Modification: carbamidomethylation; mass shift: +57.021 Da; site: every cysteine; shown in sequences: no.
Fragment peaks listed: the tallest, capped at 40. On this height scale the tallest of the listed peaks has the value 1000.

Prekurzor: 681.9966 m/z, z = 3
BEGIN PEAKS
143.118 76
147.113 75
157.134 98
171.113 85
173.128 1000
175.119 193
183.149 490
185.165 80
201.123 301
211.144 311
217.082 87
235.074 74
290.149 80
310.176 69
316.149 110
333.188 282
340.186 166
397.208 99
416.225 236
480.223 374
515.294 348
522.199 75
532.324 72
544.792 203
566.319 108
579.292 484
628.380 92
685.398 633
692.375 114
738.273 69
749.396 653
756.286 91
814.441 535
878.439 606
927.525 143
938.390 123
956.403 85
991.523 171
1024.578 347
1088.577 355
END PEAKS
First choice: SIDTSM[+15.9949]GFTPLEGLVM[+15.9949]GTR - 99%
Modified residues: oxidation on M6 and oxidation on M16
Error: +1.3 ppm
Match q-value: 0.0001
Organism: Coprothermobacter proteolyticus
Neutral mass: 2042.968 Da
Peak assignments: 143.118 [GL-CO internal], 171.113 [GL internal], 173.128 [a2], 175.119 [y1], 183.149 [PL-CO internal], 201.123 [b2], 211.144 [PL internal], 217.082 [DT internal], 235.074 [SM[+15.9949] internal], 290.149 [y5^2+], 316.149 [b3], 333.188 [y3], 340.186 [PLE internal], 397.208 [PLEG internal], 416.225 [y4-CH4SO], 480.223 [y4], 515.294 [y5-CH4SO], 544.792 [y10^2+], 579.292 [y5], 628.380 [y6-CH4SO], 685.398 [y7-CH4SO], 692.375 [y6], 749.396 [y7], 814.441 [y8-CH4SO], 878.439 [y8], 927.525 [y9-CH4SO], 938.390 [b9-H2O], 956.403 [b9], 991.523 [y9], 1024.578 [y10-CH4SO], 1088.577 [y10]

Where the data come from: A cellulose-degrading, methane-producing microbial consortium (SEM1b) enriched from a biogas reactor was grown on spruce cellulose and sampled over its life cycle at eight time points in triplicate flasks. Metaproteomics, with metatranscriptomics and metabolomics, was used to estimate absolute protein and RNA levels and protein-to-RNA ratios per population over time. Proteins were digested with trypsin. Tandem mass spectra were obtained on Q Exactive by means of HCD fragmentation.